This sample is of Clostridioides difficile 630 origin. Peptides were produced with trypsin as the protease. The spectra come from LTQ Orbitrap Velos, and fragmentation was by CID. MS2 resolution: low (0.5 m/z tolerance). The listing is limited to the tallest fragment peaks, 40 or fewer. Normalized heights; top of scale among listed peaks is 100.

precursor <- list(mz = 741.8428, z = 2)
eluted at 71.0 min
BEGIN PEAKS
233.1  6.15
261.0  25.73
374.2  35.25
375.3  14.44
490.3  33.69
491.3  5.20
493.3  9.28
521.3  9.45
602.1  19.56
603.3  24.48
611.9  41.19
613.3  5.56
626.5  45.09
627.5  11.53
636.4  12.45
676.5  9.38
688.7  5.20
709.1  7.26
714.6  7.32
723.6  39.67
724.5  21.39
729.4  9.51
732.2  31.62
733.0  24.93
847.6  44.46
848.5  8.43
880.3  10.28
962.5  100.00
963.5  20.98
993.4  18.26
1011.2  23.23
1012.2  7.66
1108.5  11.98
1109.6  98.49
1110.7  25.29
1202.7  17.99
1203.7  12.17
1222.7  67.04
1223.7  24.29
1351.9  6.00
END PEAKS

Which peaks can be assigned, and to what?
y(3) +SIR at 375.3, y(4) +D at 490.3, y(5) +I at 603.3, y(7) +DE at 847.6, y(8) +D at 962.5, y(9) +F at 1109.6, y(10) +L at 1222.7, y(10)^2+ at 611.9, y(11) +E at 1351.9, y(11)^2+ at 676.5, b(2) +ME at 261.0, b(3) +L at 374.2, b(4) +F at 521.3, b(5) +D at 636.4, b(7) +DE at 880.3, b(8) +I at 993.4, b(9) +D at 1108.5, y(6)-H2O at 714.6, a(2) at 233.1, a(4) at 493.3, y(4) isotope at 491.3, y(7) isotope at 848.5, y(8) isotope at 963.5, y(9) isotope at 1110.7, y(10) isotope at 1223.7

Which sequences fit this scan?
#1 MELFDDEIDSIR (confident)

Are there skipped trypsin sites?
None.

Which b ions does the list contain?
b2, b3, b4, b5, b7, b8 and b9.

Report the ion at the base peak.
Assignment for m/z 962.5: y(8), i.e. the last 8 residues (DDEIDSIR), charge 1+.

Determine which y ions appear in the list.
y3, y4, y5, y7, y8, y9, y10 and y11.